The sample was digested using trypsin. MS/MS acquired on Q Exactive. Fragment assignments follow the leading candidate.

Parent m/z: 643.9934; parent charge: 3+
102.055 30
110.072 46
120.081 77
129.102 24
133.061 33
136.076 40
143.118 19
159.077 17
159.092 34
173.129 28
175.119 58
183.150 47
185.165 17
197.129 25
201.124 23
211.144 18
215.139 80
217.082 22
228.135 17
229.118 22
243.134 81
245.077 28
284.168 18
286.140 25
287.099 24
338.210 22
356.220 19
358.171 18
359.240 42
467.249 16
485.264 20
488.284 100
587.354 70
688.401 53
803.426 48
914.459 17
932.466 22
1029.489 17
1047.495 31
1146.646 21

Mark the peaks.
{"102.055": "a1", "173.129": "int(TV-CO)", "175.119": "y1", "201.124": "int(TV)", "215.139": "a2", "217.082": "int(DT)", "229.118": "int(ID)", "243.134": "b2", "245.077": "int(DE)", "286.140": "int(IDG)", "338.210": "b3-H2O", "356.220": "b3", "359.240": "y3", "467.249": "b4-H2O", "485.264": "b4", "488.284": "y4", "587.354": "y5", "688.401": "y6", "803.426": "y7", "914.459": "y8-H2O", "932.466": "y8", "1029.489": "y9-H2O", "1047.495": "y9"}

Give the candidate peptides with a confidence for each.
ELLEIDGLDEDTVEALR - 99%

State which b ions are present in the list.
b2, b3 and b4.

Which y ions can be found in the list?
y1, y3, y4, y5, y6, y7, y8 and y9.

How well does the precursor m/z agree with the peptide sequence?
Calc. m/z 643.9932, error +0.3 ppm.

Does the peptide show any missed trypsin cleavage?
None were missed.